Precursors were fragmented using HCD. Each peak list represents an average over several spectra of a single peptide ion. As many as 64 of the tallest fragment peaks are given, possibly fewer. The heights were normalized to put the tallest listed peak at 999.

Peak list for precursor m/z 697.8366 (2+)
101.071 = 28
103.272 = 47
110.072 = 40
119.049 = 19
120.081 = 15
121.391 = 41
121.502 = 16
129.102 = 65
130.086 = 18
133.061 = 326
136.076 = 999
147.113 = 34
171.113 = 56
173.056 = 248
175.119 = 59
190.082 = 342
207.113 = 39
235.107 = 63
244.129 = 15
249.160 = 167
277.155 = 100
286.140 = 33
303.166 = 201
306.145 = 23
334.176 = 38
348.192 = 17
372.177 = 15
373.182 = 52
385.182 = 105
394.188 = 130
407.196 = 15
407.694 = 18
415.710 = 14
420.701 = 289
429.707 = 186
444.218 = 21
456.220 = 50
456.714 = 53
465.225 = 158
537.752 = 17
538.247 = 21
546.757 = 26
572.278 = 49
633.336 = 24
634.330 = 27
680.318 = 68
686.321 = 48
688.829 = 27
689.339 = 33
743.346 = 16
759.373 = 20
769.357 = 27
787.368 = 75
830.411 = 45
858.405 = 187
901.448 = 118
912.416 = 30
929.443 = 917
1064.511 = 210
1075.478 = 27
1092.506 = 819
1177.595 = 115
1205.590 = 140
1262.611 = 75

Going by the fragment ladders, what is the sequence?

Given a precursor m/z of 697.8366 and a charge of 2+, the neutral mass equals 1393.659 Da.

Reading the y ions from the C-terminus, with water plus a proton (19.018) as the start:
y1 133.061: +114.043 = N
y2 190.082: +57.021 = G
y3 303.166: +113.084 = L/I
Step from the last y ion to MH+: 1091.50 = an unread stretch

b ions read from the N-terminal end; the starting point is a proton (1.007):
b? 373.182: +372.175 = maybe W + W
b? 444.218: +71.036 = A
b? 572.278: +128.060 = Q
b? 686.321: +114.043 = N
b? 787.368: +101.047 = T
b? 858.405: +71.037 = A
b? 929.443: +71.038 = A
b? 1092.506: +163.063 = Y
b? 1205.590: +113.084 = L/I
b? 1262.611: +57.021 = G
Going from the last b ion to the whole peptide (MH+ minus water): 114.04 = N

From these steps alone: {372.175}AQNTAAYLGN. Read L as L or I.

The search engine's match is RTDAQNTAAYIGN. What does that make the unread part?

372.175: RTD, 372.176 by calculation
Its calculated mass is 1393.659 Da, and the precursor gives 1393.659.

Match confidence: confident
What each peak is: 136.076: imm Y, 929.443: b9, 1092.506: b10, 190.082: y2, 133.061: y1, 420.701: b8-H2O^2, 173.056: y2-NH3, 1064.511: a10, 303.166: y3, 858.405: b8, 429.707: b8^2, 249.160: YI-CO internal, 465.225: b9^2, 1205.590: b11, 394.188: b7^2, 901.448: a9, 1177.595: a11, 385.182: b7-H2O^2, 277.155: YI internal, 787.368: b7, 1262.611: b12, 235.107: AY internal, 171.113: IG internal, 456.714: b9-NH3^2, 373.182: b3, 456.220: b9-H2O^2, 572.278: b5, 686.321: b6, 830.411: a8, 207.113: AY-CO internal, 334.176: YIG internal, 286.140: y3-NH3, 689.339: parent-H2O^2+i, 912.416: b9-NH3, 101.071: imm Q, 1075.478: b10-NH3, 688.829: parent-H2O^2, 769.357: b7-H2O, 546.757: b10^2, 306.145: AAY internal, 444.218: b4, 538.247: b10-NH3^2, 759.373: a7, 348.192: AYI internal, 537.752: b10-H2O^2, 244.129: TAA internal, 407.196: TAAY internal